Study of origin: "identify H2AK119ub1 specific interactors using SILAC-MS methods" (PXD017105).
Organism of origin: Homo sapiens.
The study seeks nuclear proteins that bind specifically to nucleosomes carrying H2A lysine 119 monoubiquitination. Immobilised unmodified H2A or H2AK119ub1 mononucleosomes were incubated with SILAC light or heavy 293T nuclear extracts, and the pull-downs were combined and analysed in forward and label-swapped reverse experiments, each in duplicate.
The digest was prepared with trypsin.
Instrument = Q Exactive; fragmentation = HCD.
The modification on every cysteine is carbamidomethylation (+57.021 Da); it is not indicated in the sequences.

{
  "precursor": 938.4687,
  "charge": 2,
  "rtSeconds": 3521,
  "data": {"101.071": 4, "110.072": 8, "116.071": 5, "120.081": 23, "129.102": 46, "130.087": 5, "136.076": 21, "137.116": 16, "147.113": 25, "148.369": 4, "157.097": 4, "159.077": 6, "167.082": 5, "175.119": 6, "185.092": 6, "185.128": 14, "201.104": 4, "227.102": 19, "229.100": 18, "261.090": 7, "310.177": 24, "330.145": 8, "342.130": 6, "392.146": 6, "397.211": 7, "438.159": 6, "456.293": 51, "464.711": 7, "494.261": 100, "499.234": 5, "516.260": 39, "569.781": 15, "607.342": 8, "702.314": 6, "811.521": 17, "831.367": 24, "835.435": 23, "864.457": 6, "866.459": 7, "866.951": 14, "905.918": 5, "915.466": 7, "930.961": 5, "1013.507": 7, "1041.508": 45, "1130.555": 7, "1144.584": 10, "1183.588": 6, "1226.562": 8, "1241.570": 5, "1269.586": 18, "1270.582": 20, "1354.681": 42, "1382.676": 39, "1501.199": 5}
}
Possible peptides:
1. RLMDGEEPLPMLPSYK: confident, 99%
Formula: C83H134N20O25S2
Intensity explained: 68%
Bonds covered: 11 of 15
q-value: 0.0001
Protein: DNA topoisomerase 2-alpha (TOP2A, P11388)
Residues: 878-893
Peak annotations:
147.113 y(1)
310.177 y(2)
397.211 y(3)
494.261 y(4)
607.342 y(5)
835.435 y(7)
516.260 b(4)
702.314 b(6)
831.367 b(7)
464.711 b(8)++
1041.508 b(9)
569.781 b(10)++
1269.586 b(11)
1382.676 b(12)
129.102 y(1)-H2O
130.087 y(1)-NH3
499.234 b(4)-NH3
1013.507 a(9)
1354.681 a(12)
157.097 PS-CO internal
167.082 PS-H2O internal
185.092 PS internal
201.104 PM-CO internal
227.102 EP internal
229.100 PM internal
136.076 Imm-Y
1270.582 b(11) isotope